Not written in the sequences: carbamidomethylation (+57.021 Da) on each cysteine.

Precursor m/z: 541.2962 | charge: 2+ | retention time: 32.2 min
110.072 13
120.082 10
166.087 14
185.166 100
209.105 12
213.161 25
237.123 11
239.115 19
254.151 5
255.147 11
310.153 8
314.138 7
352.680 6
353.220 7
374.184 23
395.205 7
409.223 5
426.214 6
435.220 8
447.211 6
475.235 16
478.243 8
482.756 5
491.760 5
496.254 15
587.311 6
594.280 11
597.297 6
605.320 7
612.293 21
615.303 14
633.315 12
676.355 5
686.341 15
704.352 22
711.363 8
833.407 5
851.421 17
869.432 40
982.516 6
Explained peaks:
| m/z | ion |
|---|---|
| 166.09 | y1+ |
| 237.12 | y2+ |
| 374.18 | y3+ |
| 475.24 | y4+ |
| 612.29 | y5+ |
| 711.36 | y6+ |
| 869.43 | y8+ |
| 435.22 | y8++ |
| 982.52 | y9+ |
| 491.76 | y9++ |
| 213.16 | b2+ |
| 594.28 | y5-H2O+ |
| 851.42 | y8-H2O+ |
| 426.21 | y8-H2O++ |
| 482.76 | y9-H2O++ |
| 353.22 | b4-H2O+ |
| 185.17 | a2+ |
| 209.11 | HA internal |
| 239.12 | HT internal |
| 310.15 | THA internal |
| 395.21 | GTVH internal |
| 447.21 | HTHA internal |
| 110.07 | imm. H |
| 120.08 | imm. F |
Potential peptides:
- VLGTVHTHAF, confident
Elemental formula: C50H76N14O13; Error: +5.7 ppm; Share of listed intensity explained: 72%; Cleavages seen: 8 of 9; From protein: Amine oxidase [copper-containing] 2 (AOC2, O75106); Protein positions: 511-520; Protein's organism: Homo sapiens; Residues the ladder does not order: G3-T4

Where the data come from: The origin of the sample is Homo sapiens. Fragment ions were generated by HCD.